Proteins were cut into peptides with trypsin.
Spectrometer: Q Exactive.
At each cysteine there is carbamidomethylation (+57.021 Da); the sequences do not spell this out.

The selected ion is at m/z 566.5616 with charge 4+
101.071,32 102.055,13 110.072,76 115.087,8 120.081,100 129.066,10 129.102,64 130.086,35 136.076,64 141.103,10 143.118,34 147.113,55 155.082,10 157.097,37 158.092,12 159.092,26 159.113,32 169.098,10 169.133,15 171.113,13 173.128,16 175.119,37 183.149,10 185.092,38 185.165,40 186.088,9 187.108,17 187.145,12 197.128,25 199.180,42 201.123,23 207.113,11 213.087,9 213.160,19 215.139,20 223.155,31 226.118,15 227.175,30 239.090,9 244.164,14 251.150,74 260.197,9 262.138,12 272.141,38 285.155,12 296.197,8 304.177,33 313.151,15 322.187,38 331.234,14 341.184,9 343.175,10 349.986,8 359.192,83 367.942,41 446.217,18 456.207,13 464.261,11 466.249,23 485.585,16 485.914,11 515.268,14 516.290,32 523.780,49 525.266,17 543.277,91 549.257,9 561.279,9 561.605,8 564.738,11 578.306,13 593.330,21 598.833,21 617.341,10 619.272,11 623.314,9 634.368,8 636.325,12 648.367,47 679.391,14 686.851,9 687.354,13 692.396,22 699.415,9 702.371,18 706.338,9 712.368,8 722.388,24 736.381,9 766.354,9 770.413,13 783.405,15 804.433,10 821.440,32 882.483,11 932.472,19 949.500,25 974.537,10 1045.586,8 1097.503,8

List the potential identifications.
HLAPFLPSHPVVPTGGIPSPDK
Confidence in the match: 99%

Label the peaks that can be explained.
immonium H 110.072, immonium F 120.081, y1-H2O 129.102, y1-NH3 130.086, y1 147.113, a2 223.155, b2 251.150, y2 262.138, y5²⁺ 272.141, internal PVV 296.197, b3-H2O 304.177, internal PTGG 313.151, b3 322.187, y3-H2O 341.184, y3 359.192, y5-H2O 525.266, y5 543.277, b11²⁺ 598.833, internal PSHPVV 617.341, b12²⁺ 648.367, b6 679.391, b16²⁺ 804.433

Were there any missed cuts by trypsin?
It has none.